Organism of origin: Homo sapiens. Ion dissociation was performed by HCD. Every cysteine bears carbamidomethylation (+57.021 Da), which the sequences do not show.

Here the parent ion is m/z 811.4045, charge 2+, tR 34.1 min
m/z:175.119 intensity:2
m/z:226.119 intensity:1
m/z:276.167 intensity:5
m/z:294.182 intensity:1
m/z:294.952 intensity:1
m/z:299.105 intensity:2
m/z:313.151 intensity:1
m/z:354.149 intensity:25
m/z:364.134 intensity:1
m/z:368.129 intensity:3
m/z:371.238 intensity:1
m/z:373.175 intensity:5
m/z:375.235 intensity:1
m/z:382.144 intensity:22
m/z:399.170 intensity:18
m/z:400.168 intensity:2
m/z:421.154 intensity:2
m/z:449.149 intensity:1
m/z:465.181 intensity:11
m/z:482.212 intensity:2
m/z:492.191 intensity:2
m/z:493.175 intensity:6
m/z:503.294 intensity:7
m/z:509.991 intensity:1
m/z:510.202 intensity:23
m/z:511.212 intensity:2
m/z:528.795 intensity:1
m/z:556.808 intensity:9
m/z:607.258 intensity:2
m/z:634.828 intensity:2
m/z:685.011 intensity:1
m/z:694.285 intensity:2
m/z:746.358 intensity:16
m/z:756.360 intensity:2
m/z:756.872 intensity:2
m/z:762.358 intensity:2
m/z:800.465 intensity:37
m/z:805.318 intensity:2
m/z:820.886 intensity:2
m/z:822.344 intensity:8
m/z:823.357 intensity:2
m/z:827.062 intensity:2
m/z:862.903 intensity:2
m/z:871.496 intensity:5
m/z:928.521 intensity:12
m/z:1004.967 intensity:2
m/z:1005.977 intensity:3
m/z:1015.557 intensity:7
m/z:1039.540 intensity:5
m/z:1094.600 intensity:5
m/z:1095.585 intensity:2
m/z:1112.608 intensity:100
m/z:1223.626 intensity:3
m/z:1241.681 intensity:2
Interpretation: (carb)-GSGHQPSQSRAIPTR
Match probability: 90%
Mods: carbamylation on the N-terminus
Elemental formula: C65H108N26O23
Calculated monoisotopic mass: 1620.8081 Da
Error: -8.4 ppm
Backbone bonds with an ion: 7 of 14
Species: Homo sapiens
Precursor neutral mass: 1620.794 Da
Residues whose order the peaks leave open: G1-H4, S9-P13
Labelled peaks:
m/z:175.119 intensity:2 id:y(1)
m/z:226.119 intensity:1 id:int(QP)
m/z:276.167 intensity:5 id:y(2)
m/z:294.182 intensity:1 id:unassigned
m/z:294.952 intensity:1 id:unassigned
m/z:299.105 intensity:2 id:unassigned
m/z:313.151 intensity:1 id:int(QPS)
m/z:354.149 intensity:25 id:a(4)
m/z:364.134 intensity:1 id:b(4)-H2O
m/z:368.129 intensity:3 id:unassigned
m/z:371.238 intensity:1 id:unassigned
m/z:373.175 intensity:5 id:unassigned
m/z:375.235 intensity:1 id:unassigned
m/z:382.144 intensity:22 id:b(4)
m/z:399.170 intensity:18 id:unassigned
m/z:400.168 intensity:2 id:unassigned
m/z:421.154 intensity:2 id:unassigned
m/z:449.149 intensity:1 id:unassigned
m/z:465.181 intensity:11 id:unassigned
m/z:482.212 intensity:2 id:unassigned
m/z:492.191 intensity:2 id:b(5)-H2O
m/z:493.175 intensity:6 id:b(5)-NH3
m/z:503.294 intensity:7 id:unassigned
m/z:509.991 intensity:1 id:unassigned
m/z:510.202 intensity:23 id:b(5)
m/z:511.212 intensity:2 id:unassigned
m/z:528.795 intensity:1 id:unassigned
m/z:556.808 intensity:9 id:y(10)++
m/z:607.258 intensity:2 id:b(6)
m/z:634.828 intensity:2 id:unassigned
m/z:685.011 intensity:1 id:unassigned
m/z:694.285 intensity:2 id:b(7)
m/z:746.358 intensity:16 id:unassigned
m/z:756.360 intensity:2 id:unassigned
m/z:756.872 intensity:2 id:unassigned
m/z:762.358 intensity:2 id:unassigned
m/z:800.465 intensity:37 id:y(7)
m/z:805.318 intensity:2 id:b(8)-NH3
m/z:820.886 intensity:2 id:unassigned
m/z:822.344 intensity:8 id:b(8)
m/z:823.357 intensity:2 id:unassigned
m/z:827.062 intensity:2 id:unassigned
m/z:862.903 intensity:2 id:unassigned
m/z:871.496 intensity:5 id:unassigned
m/z:928.521 intensity:12 id:y(8)
m/z:1004.967 intensity:2 id:unassigned
m/z:1005.977 intensity:3 id:unassigned
m/z:1015.557 intensity:7 id:y(9)
m/z:1039.540 intensity:5 id:unassigned
m/z:1094.600 intensity:5 id:y(10)-H2O
m/z:1095.585 intensity:2 id:y(10)-NH3
m/z:1112.608 intensity:100 id:y(10)
m/z:1223.626 intensity:3 id:unassigned
m/z:1241.681 intensity:2 id:unassigned